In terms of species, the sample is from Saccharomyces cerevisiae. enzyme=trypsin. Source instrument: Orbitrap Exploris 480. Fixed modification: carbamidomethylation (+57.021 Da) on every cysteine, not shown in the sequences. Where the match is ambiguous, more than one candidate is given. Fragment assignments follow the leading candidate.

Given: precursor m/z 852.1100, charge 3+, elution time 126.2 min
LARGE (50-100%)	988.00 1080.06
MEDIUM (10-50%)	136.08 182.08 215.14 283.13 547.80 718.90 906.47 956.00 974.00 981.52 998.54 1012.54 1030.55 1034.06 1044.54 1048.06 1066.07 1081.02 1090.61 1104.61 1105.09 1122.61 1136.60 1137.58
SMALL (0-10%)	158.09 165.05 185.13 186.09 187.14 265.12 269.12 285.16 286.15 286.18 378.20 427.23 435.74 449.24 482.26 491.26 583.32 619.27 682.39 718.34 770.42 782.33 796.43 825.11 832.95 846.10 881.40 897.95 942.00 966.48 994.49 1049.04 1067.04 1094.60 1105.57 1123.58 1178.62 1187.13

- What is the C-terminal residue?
  Tyrosine (Y).

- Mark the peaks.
  - 182.08: y1 +Y
- 283.13: y2 +T
- 286.15: b2 +ER
- 583.32: b5 +PVT
- 682.39: b6 +V
- 796.43: b7 +N
- 427.23: b8++ +G
- 981.52: b9 +Q
- 491.26: b9++
- 1094.60: b10 +I
- 547.80: b10++
- 718.90: b13++ +VSR
- 832.95: b15++ +PM
- 906.47: b16++ +M[Oxidation]
- 988.00: b17++ +Y
- 1044.54: b18++ +L
- 1080.06: b19++ +A
- 1136.60: b20++ +L
- 1187.13: b21++ +T
- 265.12: y2-H2O
- 378.20: y3-H2O
- 449.24: y4-H2O
- 269.12: b2-NH3
- 482.26: b9-H2O++
- 897.95: b16-NH3++
- 1178.62: b21-NH3++
- 846.10: parent-H2O+++
- 158.09: int(GQ-CO)
- 185.13: int(LA)
- 186.09: int(GQ)
- 187.14: int(LT-CO)
- 215.14: int(LT)
- 286.18: int(ALT)
- 136.08: imm(Y)

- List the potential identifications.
  1. ERPVTVNGQIVSRPMM[Oxidation]YLALTY [0.90]
2. ERPVTVNGQIVSRPM[Oxidation]MYLALTY [0.10]

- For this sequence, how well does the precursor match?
  Calc. m/z 852.1101, error -0.1 ppm.

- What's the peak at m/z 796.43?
  Ion: b7. m/z: 796.43. Corresponds to the first 7 residues (ERPVTVN), charge 1+.

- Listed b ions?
  b2, b5, b6, b7, b8, b9, b10, b13, b15, b16, b17, b18, b19, b20 and b21.